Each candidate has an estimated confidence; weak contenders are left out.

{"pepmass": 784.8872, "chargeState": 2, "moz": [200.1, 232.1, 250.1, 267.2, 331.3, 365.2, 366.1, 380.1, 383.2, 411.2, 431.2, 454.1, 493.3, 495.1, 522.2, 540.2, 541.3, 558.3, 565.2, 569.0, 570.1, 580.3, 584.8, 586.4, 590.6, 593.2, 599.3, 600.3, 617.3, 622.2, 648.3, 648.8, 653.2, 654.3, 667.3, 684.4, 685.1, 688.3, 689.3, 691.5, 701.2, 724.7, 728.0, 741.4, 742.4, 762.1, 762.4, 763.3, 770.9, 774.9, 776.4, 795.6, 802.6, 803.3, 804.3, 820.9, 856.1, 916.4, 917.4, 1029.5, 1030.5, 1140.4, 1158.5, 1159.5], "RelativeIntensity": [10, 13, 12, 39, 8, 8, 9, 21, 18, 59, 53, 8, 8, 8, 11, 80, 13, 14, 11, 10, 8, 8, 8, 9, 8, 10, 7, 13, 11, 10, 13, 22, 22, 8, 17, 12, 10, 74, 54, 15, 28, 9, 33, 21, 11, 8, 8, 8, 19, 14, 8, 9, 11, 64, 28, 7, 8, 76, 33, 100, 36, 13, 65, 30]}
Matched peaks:
y2: 232.1
a4: 383.2
b4: 411.2
y4: 431.2
b5-H2O: 522.2
b5: 540.2
b5 isotope: 541.3
y6-H2O: 599.3
y6-NH3: 600.3
y6: 617.3
y12²⁺: 648.3
b6: 653.2
b6 isotope: 654.3
y7: 688.3
y14²⁺: 741.4
y8: 803.3
y8 isotope: 804.3
y9: 916.4
y9 isotope: 917.4
y10: 1029.5
y10 isotope: 1030.5
y11: 1158.5
y11 isotope: 1159.5
Best candidate: SSVHEIIDAADAQGR
Certainty: 99%
Modified residues: none | Error: +0.5 ppm | Bonds covered: 10 of 14 | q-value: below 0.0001 | Organism: Trichodesmium erythraeum | Neutral mass: 1567.760 Da

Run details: Source species: Trichodesmium erythraeum IMS101. Recorded for this sample: strain: IMS101. The proteins had been digested by trypsin. The instrument used was Orbitrap Fusion. Low-resolution MS/MS; allow 0.5 m/z on fragment masses.